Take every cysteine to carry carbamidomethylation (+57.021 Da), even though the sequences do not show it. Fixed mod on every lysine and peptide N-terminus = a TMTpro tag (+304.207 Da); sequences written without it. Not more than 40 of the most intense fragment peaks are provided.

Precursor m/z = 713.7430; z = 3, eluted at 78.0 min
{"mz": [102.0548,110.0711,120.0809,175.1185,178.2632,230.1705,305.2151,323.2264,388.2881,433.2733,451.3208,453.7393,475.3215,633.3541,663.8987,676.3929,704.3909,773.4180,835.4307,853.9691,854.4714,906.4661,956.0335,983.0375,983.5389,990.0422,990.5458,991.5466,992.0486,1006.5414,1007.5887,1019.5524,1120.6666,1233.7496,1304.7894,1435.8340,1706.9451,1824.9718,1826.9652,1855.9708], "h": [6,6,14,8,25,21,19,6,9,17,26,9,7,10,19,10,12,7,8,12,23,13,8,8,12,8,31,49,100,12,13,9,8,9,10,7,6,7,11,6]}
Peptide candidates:
- QAEAMALLAEAERK - confident, 99%
Modified residues: only the fixed ones; Elemental formula: C80[13C]14H161N21[15N]4O28S; Mass error: +2.7 ppm; Bond coverage: 8 of 13; From protein: Alpha-soluble NSF attachment protein (Napa, Q9DB05); Position in protein: 7-20; Protein's organism: Mus musculus
Peaks accounted for:
* 451.3208 = y1
* 854.4714 = y13²⁺ iso1
* 305.2151 = cleaved tag
* 433.2733 = b1
* 906.4661 = b6
* 1007.5887 = y6
* 853.9691 = y13²⁺
* 704.3909 = b4
* 676.3929 = a4
* 1304.7894 = y9
* 633.3541 = b3
* 1233.7496 = y8
* 1019.5524 = b7
* 1120.6666 = y7
* 835.4307 = b5
* 1435.8340 = y10
* 102.0548 = imm E
* 1706.9451 = y13

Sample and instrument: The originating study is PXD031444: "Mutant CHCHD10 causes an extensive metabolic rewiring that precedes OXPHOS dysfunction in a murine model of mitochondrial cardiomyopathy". Derived from Mus musculus. Digestion: trypsin. Fragmentation by HCD; spectra measured on Orbitrap Fusion Lumos.